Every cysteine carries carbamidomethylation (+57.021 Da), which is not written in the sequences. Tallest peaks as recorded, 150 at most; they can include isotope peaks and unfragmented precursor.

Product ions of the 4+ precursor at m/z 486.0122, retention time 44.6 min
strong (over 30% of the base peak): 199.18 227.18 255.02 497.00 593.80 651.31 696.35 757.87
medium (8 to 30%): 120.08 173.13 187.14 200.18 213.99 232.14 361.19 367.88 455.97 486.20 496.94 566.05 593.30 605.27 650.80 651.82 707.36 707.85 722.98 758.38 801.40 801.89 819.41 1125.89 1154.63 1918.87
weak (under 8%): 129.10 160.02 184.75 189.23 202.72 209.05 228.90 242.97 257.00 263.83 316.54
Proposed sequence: ILLSTLDAFRDPTHEGR
Confidence: secure
Modifications: none
Molecular formula: C85H137N25O27
Theoretical neutral mass: 1940.0116 Da
Precursor mass error: +4.2 ppm
Bonds covered: 9 of 16
Source protein: EF-hand and coiled-coil domain-containing protein 1 (EFCC1, Q9HA90)
Organism: Homo sapiens
Residues the ladder does not order: A8-D11, P12-H14, G16-R17
Explained peaks: 199.18 -> a2 | 696.35 -> y6 | 227.18 -> b2 | 757.87 -> y13^2 | 232.14 -> y2 | 801.89 -> y14^2 iso1 | 801.40 -> y14^2 | 707.36 -> y12^2 | 758.38 -> y13^2 iso1 | 650.80 -> y11^2 | 593.30 -> y10^2 | 200.18 -> a2 iso1 | 120.08 -> F immonium | 361.19 -> y3

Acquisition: The biological material was derived from Homo sapiens. Protease: trypsin. Fragmentation | HCD.